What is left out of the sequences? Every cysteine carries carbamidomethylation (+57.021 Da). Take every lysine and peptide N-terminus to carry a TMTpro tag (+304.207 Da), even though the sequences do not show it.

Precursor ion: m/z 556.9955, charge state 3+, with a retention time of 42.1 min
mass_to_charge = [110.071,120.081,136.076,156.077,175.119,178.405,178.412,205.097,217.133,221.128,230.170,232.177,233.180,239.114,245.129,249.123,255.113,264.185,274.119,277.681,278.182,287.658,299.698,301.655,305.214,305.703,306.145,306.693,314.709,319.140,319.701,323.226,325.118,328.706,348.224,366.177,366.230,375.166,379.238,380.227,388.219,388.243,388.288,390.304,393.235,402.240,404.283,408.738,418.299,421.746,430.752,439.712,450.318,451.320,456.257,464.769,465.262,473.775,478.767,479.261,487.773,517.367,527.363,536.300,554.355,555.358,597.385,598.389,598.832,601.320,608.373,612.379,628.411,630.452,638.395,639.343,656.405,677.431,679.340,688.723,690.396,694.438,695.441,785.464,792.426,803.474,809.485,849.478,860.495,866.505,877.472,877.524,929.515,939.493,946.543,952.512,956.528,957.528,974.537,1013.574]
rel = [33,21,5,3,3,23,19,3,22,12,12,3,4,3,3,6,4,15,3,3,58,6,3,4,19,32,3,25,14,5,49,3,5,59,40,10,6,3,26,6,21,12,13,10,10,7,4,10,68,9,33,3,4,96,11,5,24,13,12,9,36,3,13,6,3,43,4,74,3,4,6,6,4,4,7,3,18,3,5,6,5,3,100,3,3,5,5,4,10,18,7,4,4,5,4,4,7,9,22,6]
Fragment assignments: y1 451.320, y2 598.389, y2^2+ 299.698, y3 695.441, y3^2+ 348.224, y4 809.485, y5 866.505, y6 1013.574, b1 418.299, b2 555.358, b2^2+ 278.182, b3 656.405, b3^2+ 328.706, b4 803.474, b4^2+ 402.240, b5 860.495, b5^2+ 430.752, b6 974.537, b6^2+ 487.773, b7^2+ 536.300, y3-18 677.431, y5-17 849.478, b3-18 638.395, b3-18^2+ 319.701, b4-18 785.464, b4-18^2+ 393.235, b5-18^2+ 421.746, b6-18 956.528, b6-18^2+ 478.767, b6-17^2+ 479.261, b8-17^2+ 601.320, a1 390.304, a2 527.363, a3 628.411, a6 946.543, internal FG 205.097, internal PF-28 217.133, internal TF-28 221.128, internal HT 239.114, internal PF 245.129, internal TF 249.123, internal TFG 306.145, internal FGN 319.140, imm. H 110.071, imm. F 120.081, intact tag 305.214, b6-18 iso1 957.528
What it could be:
1) LHTFGNPFK: 0.99
Molecular formula: C67[13C]14H123N15[15N]4O18
Precursor error: +0.1 ppm
Bond coverage: 8 of 8
Observed mass: 1667.965 Da
Order taken from the database: none

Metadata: Species sampled: Homo sapiens. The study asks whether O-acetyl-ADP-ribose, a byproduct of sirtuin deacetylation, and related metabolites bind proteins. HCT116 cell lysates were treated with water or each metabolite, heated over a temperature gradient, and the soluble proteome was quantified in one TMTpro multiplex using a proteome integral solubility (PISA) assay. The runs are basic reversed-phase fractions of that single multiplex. The peptides come from proteins digested with trypsin. Instrument: Orbitrap Fusion Lumos, HCD.